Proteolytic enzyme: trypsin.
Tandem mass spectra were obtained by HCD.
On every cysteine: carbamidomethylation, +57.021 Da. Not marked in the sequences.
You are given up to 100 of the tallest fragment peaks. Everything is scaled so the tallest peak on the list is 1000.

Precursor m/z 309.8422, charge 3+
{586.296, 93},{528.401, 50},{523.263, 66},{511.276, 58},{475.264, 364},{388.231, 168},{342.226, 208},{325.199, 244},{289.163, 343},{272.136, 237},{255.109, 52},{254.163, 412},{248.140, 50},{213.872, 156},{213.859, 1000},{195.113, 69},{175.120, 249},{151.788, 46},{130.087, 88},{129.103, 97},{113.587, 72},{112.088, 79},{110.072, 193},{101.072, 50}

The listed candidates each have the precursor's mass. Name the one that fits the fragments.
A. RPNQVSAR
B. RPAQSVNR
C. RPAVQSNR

Answer: B
b and y ion matches: 2 for A, 6 for B and 4 for C.

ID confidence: firm, 99%
Annotated peaks: 254.163 is b2 | 475.264 is y4 | 289.163 is y2 | 175.120 is y1 | 325.199 is b3 | 272.136 is y2-NH3 | 388.231 is y3 | 586.296 is y5-NH3 | 112.088 is immonium R-NH3 | 523.263 is b5-NH3 | 101.072 is immonium Q